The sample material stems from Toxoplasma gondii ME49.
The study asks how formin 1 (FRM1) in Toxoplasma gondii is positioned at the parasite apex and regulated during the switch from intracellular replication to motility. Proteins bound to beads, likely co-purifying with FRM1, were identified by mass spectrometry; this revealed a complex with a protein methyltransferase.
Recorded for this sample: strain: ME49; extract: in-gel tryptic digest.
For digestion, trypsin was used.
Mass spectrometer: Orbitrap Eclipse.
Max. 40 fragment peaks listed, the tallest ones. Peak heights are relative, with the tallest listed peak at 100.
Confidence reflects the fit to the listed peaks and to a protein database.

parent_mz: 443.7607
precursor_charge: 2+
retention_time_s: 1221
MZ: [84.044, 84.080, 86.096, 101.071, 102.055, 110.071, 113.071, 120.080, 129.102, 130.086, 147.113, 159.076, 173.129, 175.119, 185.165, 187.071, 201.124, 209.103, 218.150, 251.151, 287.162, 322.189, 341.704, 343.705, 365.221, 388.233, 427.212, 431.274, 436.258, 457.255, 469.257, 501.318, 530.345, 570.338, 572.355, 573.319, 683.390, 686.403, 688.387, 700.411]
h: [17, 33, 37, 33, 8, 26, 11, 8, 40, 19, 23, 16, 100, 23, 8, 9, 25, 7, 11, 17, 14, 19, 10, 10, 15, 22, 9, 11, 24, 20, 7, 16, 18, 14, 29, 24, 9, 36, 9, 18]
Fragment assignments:
mz,ion
147.11,y1
218.15,y2
365.22,y3
436.26,y4
573.32,y5
287.16,y5 2+
686.40,y6
343.71,y6 2+
201.12,b2
129.10,y1-H2O
130.09,y1-NH3
173.13,a2
209.10,int. HA
251.15,int. LH
322.19,int. LHA
427.21,int. HAFA
469.26,int. LHAF
84.08,immonium K-NH3
86.10,immonium L/I
110.07,immonium H
120.08,immonium F
Shortlist:
1) TVLHAFAK 99%
Modified residues: none | Chemical formula: C42H67N11O10 | Calculated mass: 885.5072 Da | Mass error: -0.4 ppm | Explained intensity: 63% | Bond coverage: 6 of 7 | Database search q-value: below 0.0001 | Species: Toxoplasma gondii | Residues the ladder does not order: T1-V2
Likely also present: DAQALGGVR, 2+, precursor 443.74. Ions: y1 175.12, b2 187.07, y4 388.23, y5 501.32, y6 572.36, y7 700.41